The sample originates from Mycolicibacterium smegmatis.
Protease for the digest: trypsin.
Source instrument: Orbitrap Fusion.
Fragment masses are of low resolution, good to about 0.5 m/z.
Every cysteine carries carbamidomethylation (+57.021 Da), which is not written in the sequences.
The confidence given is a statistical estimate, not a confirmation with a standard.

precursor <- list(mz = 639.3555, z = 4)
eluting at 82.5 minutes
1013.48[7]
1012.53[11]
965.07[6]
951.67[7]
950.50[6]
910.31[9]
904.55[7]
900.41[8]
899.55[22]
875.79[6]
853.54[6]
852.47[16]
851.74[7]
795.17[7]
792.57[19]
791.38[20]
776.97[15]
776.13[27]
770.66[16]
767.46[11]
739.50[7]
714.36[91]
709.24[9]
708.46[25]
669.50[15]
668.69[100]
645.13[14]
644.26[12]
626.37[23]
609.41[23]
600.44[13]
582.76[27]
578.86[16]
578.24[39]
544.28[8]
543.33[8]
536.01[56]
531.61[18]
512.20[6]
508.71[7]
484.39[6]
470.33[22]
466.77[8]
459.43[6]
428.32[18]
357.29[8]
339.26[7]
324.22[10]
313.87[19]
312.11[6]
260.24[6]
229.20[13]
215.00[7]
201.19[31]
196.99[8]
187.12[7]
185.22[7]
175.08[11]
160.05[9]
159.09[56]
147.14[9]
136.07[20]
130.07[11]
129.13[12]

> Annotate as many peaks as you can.
mz,ion
668.69,y17+++
714.36,y18+++
159.09,immonium W
201.19,a2
626.37,y5
899.55,b15-H2O++
313.87,y5++
428.32,y3
852.47,y7
229.20,b2
175.08,y1
795.17,b13++
739.50,y6
965.07,b16++
853.54,y7 13C

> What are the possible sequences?
DIWHSINRPNLIENILPTRPR
Est. probability: 95%

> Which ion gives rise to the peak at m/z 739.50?
m/z 739.50 corresponds to y6, i.e. the last 6 residues (LPTRPR), charge 1+.

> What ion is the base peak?
Peak at m/z 668.69, assigned y17+++: the last 17 residues (SINRPNLIENILPTRPR), charge 3+.

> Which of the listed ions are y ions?
y1, y3, y5, y6, y7, y17 and y18.